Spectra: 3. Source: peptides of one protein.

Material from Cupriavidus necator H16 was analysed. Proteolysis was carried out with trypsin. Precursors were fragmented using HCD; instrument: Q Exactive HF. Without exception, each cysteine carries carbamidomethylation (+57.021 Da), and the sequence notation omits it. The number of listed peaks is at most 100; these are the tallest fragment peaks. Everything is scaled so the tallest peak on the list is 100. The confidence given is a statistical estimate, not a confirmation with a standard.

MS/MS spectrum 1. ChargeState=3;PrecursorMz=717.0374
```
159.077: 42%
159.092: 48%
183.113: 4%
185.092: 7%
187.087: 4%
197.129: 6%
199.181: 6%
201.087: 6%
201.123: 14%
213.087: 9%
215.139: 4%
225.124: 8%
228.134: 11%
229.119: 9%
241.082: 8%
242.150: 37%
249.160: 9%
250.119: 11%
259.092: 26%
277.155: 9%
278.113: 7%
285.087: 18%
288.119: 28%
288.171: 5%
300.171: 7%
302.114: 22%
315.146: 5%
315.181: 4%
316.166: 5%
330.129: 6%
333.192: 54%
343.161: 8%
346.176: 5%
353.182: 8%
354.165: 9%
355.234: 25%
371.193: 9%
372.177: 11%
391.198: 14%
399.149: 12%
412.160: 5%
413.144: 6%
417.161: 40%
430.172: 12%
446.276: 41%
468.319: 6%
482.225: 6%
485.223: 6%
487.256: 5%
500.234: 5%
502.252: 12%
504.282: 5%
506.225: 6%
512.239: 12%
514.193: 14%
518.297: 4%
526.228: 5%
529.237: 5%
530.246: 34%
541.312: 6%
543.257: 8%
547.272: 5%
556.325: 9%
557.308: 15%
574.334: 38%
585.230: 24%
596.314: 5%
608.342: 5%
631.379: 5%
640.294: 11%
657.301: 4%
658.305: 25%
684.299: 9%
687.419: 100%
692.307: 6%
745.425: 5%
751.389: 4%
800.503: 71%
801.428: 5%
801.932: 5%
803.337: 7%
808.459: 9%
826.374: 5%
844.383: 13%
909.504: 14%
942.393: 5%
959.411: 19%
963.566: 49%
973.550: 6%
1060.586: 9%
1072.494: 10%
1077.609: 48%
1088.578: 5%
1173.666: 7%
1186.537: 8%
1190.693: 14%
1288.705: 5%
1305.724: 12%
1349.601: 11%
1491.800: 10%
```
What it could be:
  SAEELQWDLNYLLQLWK, 0.99
Fragment annotation: 333.192 = y2; 446.276 = y3; 574.334 = y4; 687.419 = y5; 800.503 = y6; 963.566 = y7; 1077.609 = y8; 1190.693 = y9; 1305.724 = y10; 1491.800 = y11; 159.077 = b2; 288.119 = b3; 417.161 = b4; 530.246 = b5; 658.305 = b6; 844.383 = b7; 959.411 = b8; 1072.494 = b9; 1186.537 = b10; 1349.601 = b11; 315.181 = y2-H2O; 316.166 = y2-NH3; 556.325 = y4-H2O; 557.308 = y4-NH3; 1060.586 = y8-NH3; 1173.666 = y9-NH3; 1288.705 = y10-NH3; 801.428 = y12-H2O++; 399.149 = b4-H2O; 512.239 = b5-H2O; 640.294 = b6-H2O; 826.374 = b7-H2O; 502.252 = a5; 201.087 = internal AE; 201.123 = internal DL-CO; 228.134 = internal LN; 229.119 = internal DL; 241.082 = internal EE-H2O; 242.150 = internal LQ; 249.160 = internal YL-CO; 250.119 = internal NY-CO; 259.092 = internal EE; 277.155 = internal YL; 278.113 = internal NY; 300.171 = internal LW; 302.114 = internal WD; 315.146 = internal QW; 330.129 = internal AEE; 343.161 = internal DLN; 353.182 = internal ELQ-H2O; 354.165 = internal EEL-H2O; 355.234 = internal LLQ; 371.193 = internal ELQ; 372.177 = internal EEL; 391.198 = internal LNY; 430.172 = internal QWD; 468.319 = internal LLQL; 500.234 = internal EELQ; 504.282 = internal LNYL; 506.225 = internal DLNY; 518.297 = internal YLLQ; 529.237 = internal WDLN; 541.312 = internal LQLW; 543.257 = internal LQWD; 159.092 = imm. W; 801.932 = y12-H2O++ isotope

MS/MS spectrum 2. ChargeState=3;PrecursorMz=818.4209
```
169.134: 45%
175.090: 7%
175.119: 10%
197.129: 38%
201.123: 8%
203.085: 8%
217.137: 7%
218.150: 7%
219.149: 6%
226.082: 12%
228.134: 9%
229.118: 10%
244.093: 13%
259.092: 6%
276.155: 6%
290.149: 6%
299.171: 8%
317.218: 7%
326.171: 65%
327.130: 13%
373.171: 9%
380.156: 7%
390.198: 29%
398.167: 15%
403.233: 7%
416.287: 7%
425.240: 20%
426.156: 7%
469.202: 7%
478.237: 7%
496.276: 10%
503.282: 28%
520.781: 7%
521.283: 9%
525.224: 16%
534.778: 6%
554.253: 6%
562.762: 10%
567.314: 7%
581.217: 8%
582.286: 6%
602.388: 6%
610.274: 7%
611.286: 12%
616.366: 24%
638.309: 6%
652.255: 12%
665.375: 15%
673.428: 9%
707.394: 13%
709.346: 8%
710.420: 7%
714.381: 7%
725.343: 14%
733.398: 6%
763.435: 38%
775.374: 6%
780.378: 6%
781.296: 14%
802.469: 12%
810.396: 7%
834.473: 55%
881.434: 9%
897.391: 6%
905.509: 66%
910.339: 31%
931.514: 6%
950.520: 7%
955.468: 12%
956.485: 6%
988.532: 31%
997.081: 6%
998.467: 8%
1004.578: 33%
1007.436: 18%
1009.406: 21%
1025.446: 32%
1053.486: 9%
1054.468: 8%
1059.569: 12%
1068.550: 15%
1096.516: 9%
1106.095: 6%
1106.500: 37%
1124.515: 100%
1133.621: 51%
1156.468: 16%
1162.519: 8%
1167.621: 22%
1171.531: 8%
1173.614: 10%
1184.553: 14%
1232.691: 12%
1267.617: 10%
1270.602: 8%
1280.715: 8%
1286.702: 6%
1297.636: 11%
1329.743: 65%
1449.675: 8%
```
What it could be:
  ENTAAIHCQVPVEVAAFLLNEK, 0.99
Fragment annotation: 276.155 = y2; 390.198 = y3; 503.282 = y4; 616.366 = y5; 763.435 = y6; 834.473 = y7; 905.509 = y8; 1004.578 = y9; 1133.621 = y10; 567.314 = y10++; 1232.691 = y11; 1329.743 = y12; 665.375 = y12++; 244.093 = b2; 897.391 = b8; 1025.446 = b9; 1124.515 = b10; 562.762 = b10++; 611.286 = b11++; 1449.675 = b13; 725.343 = b13++; 810.396 = b15++; 373.171 = y3-NH3; 226.082 = b2-H2O; 327.130 = b3-H2O; 398.167 = b4-H2O; 469.202 = b5-H2O; 582.286 = b6-H2O; 1007.436 = b9-H2O; 1106.500 = b10-H2O; 554.253 = b10-NH3++; 1096.516 = a10; 169.134 = internal VP-CO; 197.129 = internal VP; 201.123 = internal VE-CO; 228.134 = internal QV; 229.118 = internal VE; 290.149 = internal AAF; 326.171 = internal PVE; 403.233 = internal AAFL; 425.240 = internal VPVE; 426.156 = internal HCQ; 496.276 = internal PVEVA; 525.224 = internal HCQV
Looks chimeric with: AMEEPLRQIVLNAGEEASVVVAK (3+), giving 203.085 = b2; 218.150 = y2; 317.218 = y3; 416.287 = y4; 602.388 = y6; 673.428 = y7; 802.469 = y8; 931.514 = y9; 955.468 = b8; 988.532 = y10; 1059.569 = y11; 1068.550 = b9; 1167.621 = b10; 1173.614 = y12; 1286.702 = y13

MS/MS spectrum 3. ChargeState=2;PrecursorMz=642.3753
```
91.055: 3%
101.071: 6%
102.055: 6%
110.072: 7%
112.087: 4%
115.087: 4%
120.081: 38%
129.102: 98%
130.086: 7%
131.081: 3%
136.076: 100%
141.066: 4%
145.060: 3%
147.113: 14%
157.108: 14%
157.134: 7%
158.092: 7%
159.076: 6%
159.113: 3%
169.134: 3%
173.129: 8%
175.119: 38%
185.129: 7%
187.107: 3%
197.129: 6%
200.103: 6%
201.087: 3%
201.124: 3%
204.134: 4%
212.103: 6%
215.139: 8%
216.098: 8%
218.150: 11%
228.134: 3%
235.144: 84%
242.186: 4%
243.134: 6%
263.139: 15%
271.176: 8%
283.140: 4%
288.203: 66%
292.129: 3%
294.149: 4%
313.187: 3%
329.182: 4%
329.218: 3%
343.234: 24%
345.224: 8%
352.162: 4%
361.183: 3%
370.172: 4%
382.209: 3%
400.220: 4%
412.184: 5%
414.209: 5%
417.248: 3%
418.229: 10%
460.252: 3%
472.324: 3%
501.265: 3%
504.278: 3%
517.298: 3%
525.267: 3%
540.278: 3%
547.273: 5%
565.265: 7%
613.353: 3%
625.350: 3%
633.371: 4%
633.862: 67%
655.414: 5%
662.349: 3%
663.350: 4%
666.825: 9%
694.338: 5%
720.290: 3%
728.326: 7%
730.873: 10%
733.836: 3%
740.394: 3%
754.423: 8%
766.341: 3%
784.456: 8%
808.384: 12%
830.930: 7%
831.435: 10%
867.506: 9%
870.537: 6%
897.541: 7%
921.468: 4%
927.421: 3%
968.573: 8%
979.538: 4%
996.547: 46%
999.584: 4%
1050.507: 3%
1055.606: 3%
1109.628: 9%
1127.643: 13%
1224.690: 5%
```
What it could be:
  RQEINLIELR, 0.99
Fragment annotation: 175.119 = y1; 288.203 = y2; 417.248 = y3; 870.537 = y7; 999.584 = y8; 1127.643 = y9; 414.209 = b3; 754.423 = b6; 867.506 = b7; 996.547 = b8; 1109.628 = b9; 157.108 = y1-H2O; 158.092 = y1-NH3; 271.176 = y2-NH3; 400.220 = y3-NH3; 633.371 = parent-H2O++; 633.862 = parent-NH3++; 101.071 = imm. Q; 102.055 = imm. E; 112.087 = imm. R-NH3

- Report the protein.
  Ribonuclease E (cafA2, Q0K8K8).

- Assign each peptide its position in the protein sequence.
  SAEELQWDLNYLLQLWK (175-191), ENTAAIHCQVPVEVAAFLLNEK (432-453), RQEINLIELR (454-463).

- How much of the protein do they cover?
  The covered part amounts to 49 of 1024 residues (5%).